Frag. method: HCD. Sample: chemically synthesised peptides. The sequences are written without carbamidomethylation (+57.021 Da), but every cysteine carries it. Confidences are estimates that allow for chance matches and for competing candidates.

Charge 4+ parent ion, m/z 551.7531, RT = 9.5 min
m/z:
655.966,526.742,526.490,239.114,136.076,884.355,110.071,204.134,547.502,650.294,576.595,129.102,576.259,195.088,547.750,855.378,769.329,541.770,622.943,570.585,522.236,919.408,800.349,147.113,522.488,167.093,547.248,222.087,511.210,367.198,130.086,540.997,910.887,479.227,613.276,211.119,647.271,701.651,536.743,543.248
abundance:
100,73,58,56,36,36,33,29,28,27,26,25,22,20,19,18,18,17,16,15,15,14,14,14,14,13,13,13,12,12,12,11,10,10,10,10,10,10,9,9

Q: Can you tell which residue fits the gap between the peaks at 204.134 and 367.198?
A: Gap 163.064: tyrosine (Y), residue mass 163.063.

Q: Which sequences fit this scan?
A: THVRTQSTGNTHDCNQYGK
Posterior probability: 99%

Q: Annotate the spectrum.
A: y1 at 147.113, y2 at 204.134, y3 at 367.198, y6 at 769.329, y7 at 884.355, y8²⁺ at 511.210, y11²⁺ at 647.271, y16³⁺ at 622.943, y17³⁺ at 655.966, y18³⁺ at 701.651, y18⁴⁺ at 526.490, b2 at 239.114, b10²⁺ at 541.770, b13³⁺ at 479.227, b15²⁺ at 855.378, b15³⁺ at 570.585, b16²⁺ at 919.408, b16³⁺ at 613.276, y1-H2O at 129.102, y1-NH3 at 130.086, b16-NH3²⁺ at 910.887, a2 at 211.119, p-H2O⁴⁺ at 547.248, p-NH3⁴⁺ at 547.502, H immonium at 110.071, Y immonium at 136.076, y18⁴⁺ M+1 at 526.742, p-NH3⁴⁺ M+1 at 547.750